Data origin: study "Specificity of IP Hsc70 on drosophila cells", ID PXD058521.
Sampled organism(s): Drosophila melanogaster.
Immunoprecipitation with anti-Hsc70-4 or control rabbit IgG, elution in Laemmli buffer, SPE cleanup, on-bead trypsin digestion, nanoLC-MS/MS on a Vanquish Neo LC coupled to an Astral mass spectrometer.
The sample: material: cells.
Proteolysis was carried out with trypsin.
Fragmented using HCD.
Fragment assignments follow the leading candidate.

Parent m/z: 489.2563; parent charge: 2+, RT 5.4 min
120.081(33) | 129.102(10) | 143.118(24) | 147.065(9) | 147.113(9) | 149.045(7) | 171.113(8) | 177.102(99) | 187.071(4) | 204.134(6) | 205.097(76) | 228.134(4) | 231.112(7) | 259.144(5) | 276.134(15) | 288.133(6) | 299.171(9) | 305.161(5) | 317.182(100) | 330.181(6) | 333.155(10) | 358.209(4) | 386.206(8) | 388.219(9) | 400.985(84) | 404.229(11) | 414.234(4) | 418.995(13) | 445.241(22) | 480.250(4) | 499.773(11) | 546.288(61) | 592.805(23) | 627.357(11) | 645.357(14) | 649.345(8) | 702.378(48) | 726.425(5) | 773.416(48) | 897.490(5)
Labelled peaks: y1 at 147.11, y2 at 204.13, y3 at 317.18, y4 at 388.22, y5 at 445.24, y6 at 546.29, y7 at 645.36, y8 at 702.38, y9 at 773.42, b2 at 205.10, b3 at 276.13, b4 at 333.16, y1-18 at 129.10, y3-18 at 299.17, a2 at 177.10, a4 at 305.16, prec-18(2+) at 480.25, internal AGV at 228.13, Imm-F at 120.08
Match: GFAGVTGAP[+15.9949]GK
Probability correct: 90%
PTMs: oxidation on P9
Elemental formula: C43H68N12O14
Calculated monoisotopic mass: 976.4978 Da
Share of listed intensity explained: 69%
Cleavages seen: 9 of 10
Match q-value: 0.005
Order not fixed by the main ion series: G1-F2